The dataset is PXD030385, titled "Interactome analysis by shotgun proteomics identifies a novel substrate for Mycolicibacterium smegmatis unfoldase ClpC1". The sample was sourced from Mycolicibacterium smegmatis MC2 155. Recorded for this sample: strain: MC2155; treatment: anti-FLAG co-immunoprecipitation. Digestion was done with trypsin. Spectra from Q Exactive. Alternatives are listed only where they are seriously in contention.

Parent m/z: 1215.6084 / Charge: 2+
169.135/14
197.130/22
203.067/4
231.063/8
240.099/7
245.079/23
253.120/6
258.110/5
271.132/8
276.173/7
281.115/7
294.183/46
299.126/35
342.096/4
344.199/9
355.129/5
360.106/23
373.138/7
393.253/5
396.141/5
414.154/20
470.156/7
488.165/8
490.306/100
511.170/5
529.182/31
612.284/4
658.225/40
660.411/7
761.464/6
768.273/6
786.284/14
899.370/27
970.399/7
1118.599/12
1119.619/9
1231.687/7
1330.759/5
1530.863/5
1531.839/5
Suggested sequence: AEVDDEQIAEVLGNWTGIPVFK 90%
Elemental formula: C110H168N26O36
Monoisotopic mass: 2429.2115 Da
Mass error: -3.8 ppm
Matched intensity: 44%
Cleavages seen: 8 of 21
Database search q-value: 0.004
Organism: Mycolicibacterium smegmatis
Peptide ends: one end was not made by the enzyme
Interpreted peaks: 276.173 -> y2-H2O | 294.183 -> y2 | 342.096 -> internal DDE-H2O | 344.199 -> internal PVF | 355.129 -> internal DEQ-H2O | 360.106 -> internal DDE | 373.138 -> internal DEQ | 393.253 -> y3 | 488.165 -> internal DDEQ | 490.306 -> y4 | 660.411 -> y6 | 761.464 -> y7 | 1118.599 -> y10 | 1231.687 -> y11 | 1330.759 -> y12